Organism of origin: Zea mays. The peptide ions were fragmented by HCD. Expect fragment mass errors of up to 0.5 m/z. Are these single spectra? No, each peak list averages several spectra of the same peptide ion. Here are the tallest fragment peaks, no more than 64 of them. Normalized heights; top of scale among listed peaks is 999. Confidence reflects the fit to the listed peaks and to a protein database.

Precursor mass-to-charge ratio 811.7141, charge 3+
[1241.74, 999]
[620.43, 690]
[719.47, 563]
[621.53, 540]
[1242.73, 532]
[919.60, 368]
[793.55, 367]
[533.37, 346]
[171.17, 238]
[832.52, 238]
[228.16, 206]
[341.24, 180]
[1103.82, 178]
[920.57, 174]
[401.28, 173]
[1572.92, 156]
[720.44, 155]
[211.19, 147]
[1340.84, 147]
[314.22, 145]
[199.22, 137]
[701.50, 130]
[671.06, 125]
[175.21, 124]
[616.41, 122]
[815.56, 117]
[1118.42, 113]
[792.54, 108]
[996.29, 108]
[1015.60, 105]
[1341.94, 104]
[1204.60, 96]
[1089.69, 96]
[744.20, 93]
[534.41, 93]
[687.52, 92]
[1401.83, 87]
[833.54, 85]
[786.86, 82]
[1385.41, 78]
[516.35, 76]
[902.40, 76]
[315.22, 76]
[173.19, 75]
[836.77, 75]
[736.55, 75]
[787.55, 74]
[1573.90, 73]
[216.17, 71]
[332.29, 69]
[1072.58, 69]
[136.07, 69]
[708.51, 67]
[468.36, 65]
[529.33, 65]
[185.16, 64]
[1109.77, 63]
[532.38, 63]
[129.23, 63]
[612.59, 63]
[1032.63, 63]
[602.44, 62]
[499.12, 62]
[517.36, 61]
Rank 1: VVDDGGSGHSNGFDGLSLVSPSSSR
Probability: 0.99
Mods: none
Calculated mass: 2432.1204 Da
Explained intensity: 46%
Backbone bonds with an ion: 12 of 24
Residues whose order the peaks leave open: D4-G8, H9-F13, P21-S24
Labelled peaks: [(175.21, "y1"), (533.37, "y5"), (620.43, "y6"), (719.47, "y7"), (832.52, "y8"), (919.60, "y9"), (1032.63, "y10"), (1089.69, "y11"), (1204.60, "y12"), (1118.42, "y23++"), (199.22, "b2"), (314.22, "b3"), (687.52, "b8"), (332.29, "y3-NH3"), (516.35, "y5-NH3"), (815.56, "y8-NH3"), (1015.60, "y10-NH3"), (1072.58, "y11-NH3"), (468.36, "b5-H2O"), (792.54, "b17-H2O++"), (171.17, "a2"), (401.28, "a4"), (701.50, "b15++ or y7-H2O"), (534.41, "y5 13C"), (720.44, "y7 13C"), (833.54, "y8 13C"), (920.57, "y9 13C")]